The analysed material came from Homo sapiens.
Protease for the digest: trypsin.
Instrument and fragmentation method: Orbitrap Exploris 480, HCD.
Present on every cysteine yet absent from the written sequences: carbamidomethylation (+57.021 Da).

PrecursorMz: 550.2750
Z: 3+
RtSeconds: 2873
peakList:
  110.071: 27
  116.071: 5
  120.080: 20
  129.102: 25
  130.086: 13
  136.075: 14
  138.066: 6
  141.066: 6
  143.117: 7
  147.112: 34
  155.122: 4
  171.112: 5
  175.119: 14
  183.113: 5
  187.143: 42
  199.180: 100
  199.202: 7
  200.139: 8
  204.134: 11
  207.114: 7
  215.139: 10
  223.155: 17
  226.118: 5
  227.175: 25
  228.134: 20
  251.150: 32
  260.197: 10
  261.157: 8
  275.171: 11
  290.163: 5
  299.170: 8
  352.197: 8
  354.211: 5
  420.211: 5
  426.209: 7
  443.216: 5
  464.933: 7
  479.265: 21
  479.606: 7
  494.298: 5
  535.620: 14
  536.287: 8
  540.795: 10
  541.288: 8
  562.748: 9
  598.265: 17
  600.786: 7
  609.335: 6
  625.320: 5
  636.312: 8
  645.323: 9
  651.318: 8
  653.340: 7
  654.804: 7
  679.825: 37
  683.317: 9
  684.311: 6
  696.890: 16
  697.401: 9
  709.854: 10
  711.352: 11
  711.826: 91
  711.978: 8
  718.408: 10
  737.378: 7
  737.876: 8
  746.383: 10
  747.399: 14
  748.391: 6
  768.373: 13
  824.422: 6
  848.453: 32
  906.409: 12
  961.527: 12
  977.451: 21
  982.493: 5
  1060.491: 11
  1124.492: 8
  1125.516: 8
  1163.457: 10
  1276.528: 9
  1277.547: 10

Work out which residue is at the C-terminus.
That is lysine (K).

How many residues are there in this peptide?
It has 15 residues.

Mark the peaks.
mz,ion
147.11,y1
260.20,y2
204.13,y3++
494.30,y4
609.34,y5
746.38,y6
906.41,y7
977.45,y8
1124.49,y9
562.75,y9++
598.27,y10++
654.80,y11++
683.32,y12++
711.83,y13++
768.37,y14++
227.18,b2
129.10,y1-H2O
130.09,y1-NH3
1060.49,y9-CH4SO
651.32,y12-CH4SO++
679.83,y13-CH4SO++
199.18,a2
143.12,int(IG-CO)
171.11,int(IG)
228.13,int(IGG)
299.17,int(GGLA)
110.07,imm. H
120.08,imm. F

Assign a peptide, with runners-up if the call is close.
LIGGLAM[Oxidation]ACHDSFLK (confident, 99%)

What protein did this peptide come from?
Protein S100-A11 (S100A11, P31949), residues 83 to 97.

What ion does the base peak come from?
The peak at m/z 199.180 belongs to a2, i.e. the first 2 residues (LI), charge 1+, minus CO.

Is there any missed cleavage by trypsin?
There are none.